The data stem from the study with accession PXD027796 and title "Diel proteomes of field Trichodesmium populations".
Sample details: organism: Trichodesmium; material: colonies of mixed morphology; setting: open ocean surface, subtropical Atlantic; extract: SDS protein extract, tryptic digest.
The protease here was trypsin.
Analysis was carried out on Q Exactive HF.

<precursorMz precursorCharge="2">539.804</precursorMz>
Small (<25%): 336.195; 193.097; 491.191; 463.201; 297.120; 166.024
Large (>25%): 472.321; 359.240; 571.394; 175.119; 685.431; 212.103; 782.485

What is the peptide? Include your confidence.
  (pyro)-QANPNVLALR	99%

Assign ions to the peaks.
175.119 → y1
212.103 → int(NP)
297.120 → b3
359.240 → y3
472.321 → y4
491.191 → b5-NH3
571.394 → y5
685.431 → y6
782.485 → y7